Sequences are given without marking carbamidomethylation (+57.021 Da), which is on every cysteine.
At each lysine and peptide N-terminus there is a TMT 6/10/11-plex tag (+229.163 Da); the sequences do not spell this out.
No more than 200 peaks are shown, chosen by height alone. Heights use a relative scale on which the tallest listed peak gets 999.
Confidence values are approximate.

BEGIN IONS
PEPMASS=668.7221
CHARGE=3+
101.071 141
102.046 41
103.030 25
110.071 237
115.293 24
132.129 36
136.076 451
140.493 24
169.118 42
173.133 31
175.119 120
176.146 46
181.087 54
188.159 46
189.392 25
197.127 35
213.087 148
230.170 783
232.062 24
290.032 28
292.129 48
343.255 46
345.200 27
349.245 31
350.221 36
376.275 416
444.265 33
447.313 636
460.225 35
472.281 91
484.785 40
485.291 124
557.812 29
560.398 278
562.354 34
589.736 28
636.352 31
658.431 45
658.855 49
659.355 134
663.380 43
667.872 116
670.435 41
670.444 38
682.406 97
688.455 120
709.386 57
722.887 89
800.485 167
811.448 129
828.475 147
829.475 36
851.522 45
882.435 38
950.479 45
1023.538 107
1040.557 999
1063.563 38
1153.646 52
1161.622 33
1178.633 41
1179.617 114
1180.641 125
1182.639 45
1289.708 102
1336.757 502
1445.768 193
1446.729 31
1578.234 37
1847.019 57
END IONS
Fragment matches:
  101.071 imm(Q)
  136.076 imm(Y)
  213.087 internal-PD
  230.170 intact tag
  292.129 internal-YQ
  343.255 b1+
  350.221 b4++
  376.275 y1+
  447.313 y2+
  560.398 y3+
  658.855 b9++
  670.444 y4-H2O+
  682.406 b4-NH3+
  688.455 y4+
  722.887 b10++
  800.485 a5+
  811.448 b5-NH3+
  828.475 b5+
  829.475 b5+ iso1
  851.522 y5+
  1023.538 b7-NH3+
  1040.557 b7+
  1153.646 b8+
Matches:
#1 LAREEPDIYQIAK (very strong)
Modified residues: only the fixed ones
Molecular formula: C85[13C]8H152N20[15N]2O26
Theoretical neutral mass: 2003.1457 Da
Mass error: -0.6 ppm
Cleavages seen: 9 of 12
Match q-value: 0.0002
Source protein: Tight junction protein 1 (TJP1, Q07157)
Taxon: Homo sapiens
Measured neutral mass: 2003.144 Da

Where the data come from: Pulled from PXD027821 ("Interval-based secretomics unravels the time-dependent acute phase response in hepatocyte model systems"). Source species: Homo sapiens. Conditions of this sample: material: secretome (cell culture supernatant). enzyme=trypsin. MS/MS acquired on Q Exactive.